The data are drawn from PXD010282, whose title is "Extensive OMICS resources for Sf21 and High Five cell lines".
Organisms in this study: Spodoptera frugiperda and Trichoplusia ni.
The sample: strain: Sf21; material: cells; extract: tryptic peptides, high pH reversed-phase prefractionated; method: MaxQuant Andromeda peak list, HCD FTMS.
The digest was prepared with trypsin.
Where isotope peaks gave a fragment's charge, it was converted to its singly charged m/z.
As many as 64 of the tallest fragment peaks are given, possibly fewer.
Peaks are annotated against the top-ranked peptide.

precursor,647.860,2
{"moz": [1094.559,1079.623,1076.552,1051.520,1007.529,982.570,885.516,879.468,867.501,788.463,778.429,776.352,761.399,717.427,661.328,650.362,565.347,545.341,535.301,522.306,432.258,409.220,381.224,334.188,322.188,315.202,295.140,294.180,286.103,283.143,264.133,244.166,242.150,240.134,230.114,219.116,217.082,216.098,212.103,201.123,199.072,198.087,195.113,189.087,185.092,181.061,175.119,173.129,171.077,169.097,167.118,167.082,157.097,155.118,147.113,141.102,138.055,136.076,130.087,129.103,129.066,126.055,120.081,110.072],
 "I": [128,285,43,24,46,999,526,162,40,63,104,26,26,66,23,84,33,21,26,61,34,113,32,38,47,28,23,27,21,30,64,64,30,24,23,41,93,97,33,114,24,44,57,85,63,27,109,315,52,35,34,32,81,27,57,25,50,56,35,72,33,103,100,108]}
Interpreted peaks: {"b2": 129.066, "internal PA-CO": 141.102, "internal SP-CO": 157.097, "internal SP-H2O": 167.082, "internal PP-CO": 167.118, "internal PA": 169.097, "internal LS-CO": 173.129, "y1": 175.119, "internal SP": 185.092, "internal PP": 195.113, "b3-H2O": 198.087, "internal LS": 201.123, "b3": 216.098, "internal PAA": 240.134, "b4-H2O": 295.140, "y4": 432.258, "y5": 545.341, "y7": 717.427, "y8": 788.463, "y9-H2O": 867.501, "y9": 885.516, "y10": 982.570, "y11": 1079.623}
ID: GASPPPAATIGLSR (prob. 99%)
Mods: none; Calculated monoisotopic mass: 1293.7041 Da; Cleavages seen: 9 of 13; From protein: Golgi SNAP receptor complex member 1 (LOC118274540, A0A2H1WCX5)